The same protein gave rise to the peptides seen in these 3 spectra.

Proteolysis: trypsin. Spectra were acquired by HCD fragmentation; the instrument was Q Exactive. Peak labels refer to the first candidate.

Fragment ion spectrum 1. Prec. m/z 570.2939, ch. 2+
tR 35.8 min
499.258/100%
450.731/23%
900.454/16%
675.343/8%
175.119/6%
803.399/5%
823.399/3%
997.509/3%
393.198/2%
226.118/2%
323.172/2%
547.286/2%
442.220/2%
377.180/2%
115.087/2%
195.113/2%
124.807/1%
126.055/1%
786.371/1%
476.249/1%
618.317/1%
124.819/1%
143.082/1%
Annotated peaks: 115.087 (a2); 143.082 (b2); 175.119 (y1); 195.113 (int(PP)); 226.118 (int(PQ)); 323.172 (int(PPQ)); 377.180 (y3); 393.198 (y8-18^2); 442.220 (y9-17^2); 450.731 (y9^2); 476.249 (y4); 499.258 (y10^2); 547.286 (y5); 618.317 (y6); 675.343 (y7); 786.371 (y8-17); 803.399 (y8); 900.454 (y9); 997.509 (y10)
Candidate peptides: {"AAPPQGAAVSDR": "99%"}

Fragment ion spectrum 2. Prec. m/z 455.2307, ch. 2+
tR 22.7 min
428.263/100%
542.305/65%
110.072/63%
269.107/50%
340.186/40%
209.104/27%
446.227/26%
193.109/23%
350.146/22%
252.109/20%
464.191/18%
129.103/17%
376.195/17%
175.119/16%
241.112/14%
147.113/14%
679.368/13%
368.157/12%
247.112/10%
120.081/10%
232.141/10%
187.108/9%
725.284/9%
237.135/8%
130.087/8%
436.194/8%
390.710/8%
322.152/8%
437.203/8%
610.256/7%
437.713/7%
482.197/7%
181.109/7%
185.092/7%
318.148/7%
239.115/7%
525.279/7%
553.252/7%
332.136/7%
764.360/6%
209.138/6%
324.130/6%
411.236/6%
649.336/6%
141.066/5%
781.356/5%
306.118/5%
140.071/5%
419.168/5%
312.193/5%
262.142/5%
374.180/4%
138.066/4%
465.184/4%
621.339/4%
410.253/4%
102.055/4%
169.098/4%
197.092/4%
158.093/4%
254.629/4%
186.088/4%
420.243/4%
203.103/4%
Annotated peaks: 102.055 (a1); 110.072 (imm. H); 158.093 (y1-17); 175.119 (y1); 203.103 (a2); 232.141 (y2); 239.115 (int(TH)); 252.109 (int(HN)); 340.186 (y6^2); 350.146 (b3-18); 368.157 (b3); 390.710 (y7^2); 410.253 (y4-18); 411.236 (y4-17); 428.263 (y4); 446.227 (precursor-18^2); 464.191 (b4-18); 482.197 (b4); 525.279 (y5-17); 542.305 (y5); 679.368 (y6)
Candidate peptides: {"ETHNPVGR": "99%"}

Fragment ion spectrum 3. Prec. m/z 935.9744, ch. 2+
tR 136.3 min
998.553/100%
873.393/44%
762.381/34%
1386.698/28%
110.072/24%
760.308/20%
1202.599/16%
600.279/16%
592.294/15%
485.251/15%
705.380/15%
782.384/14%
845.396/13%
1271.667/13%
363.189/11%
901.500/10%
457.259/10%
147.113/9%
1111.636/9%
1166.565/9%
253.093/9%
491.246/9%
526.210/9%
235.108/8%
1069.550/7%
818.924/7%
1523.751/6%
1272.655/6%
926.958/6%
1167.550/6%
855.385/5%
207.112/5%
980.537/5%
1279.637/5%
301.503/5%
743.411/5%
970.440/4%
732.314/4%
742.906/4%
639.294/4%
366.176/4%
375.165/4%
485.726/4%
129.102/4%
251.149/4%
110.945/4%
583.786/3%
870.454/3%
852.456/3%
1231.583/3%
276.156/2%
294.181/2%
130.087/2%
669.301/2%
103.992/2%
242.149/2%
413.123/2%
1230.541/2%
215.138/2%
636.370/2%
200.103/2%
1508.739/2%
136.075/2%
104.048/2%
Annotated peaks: 110.072 (imm. H); 129.102 (y1-18); 130.087 (y1-17); 147.113 (y1); 207.112 (a2); 215.138 (int(LT)); 235.108 (b2); 251.149 (int(LH)); 253.093 (int(HD)); 276.156 (y2); 294.181 (int(PPV)); 363.189 (y3); 366.176 (int(LHD)); 413.123 (int(HDC[+57.0215])); 457.259 (a4); 485.251 (b4); 485.726 (b8^2); 491.246 (y4); 526.210 (int(LHDC[+57.0215])); 583.786 (b10^2); 592.294 (y5); 600.279 (b5); 636.370 (int(PPVLTQ)); 705.380 (y6); 732.314 (a6); 760.308 (b6); 762.381 (y13^2); 818.924 (y14^2); 845.396 (a7); 855.385 (b7-18); 873.393 (b7); 901.500 (y8); 970.440 (b8); 980.537 (y9-18); 998.553 (y9); 1111.636 (y10); 1166.565 (b10); 1271.667 (y11); 1386.698 (y12); 1523.751 (y13)
Candidate peptides: {"SFLHDC[+57.0215]LPPVLTQSEK": "99%"}

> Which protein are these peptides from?
Ribosomal oxygenase 1 (RIOX1, Q5ZMM1, Gallus gallus).

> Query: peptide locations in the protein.
AAPPQGAAVSDR (63-74), ETHNPVGR (233-240), SFLHDCLPPVLTQSEK (464-479).

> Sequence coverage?
Coverage 6% (36/601 residues).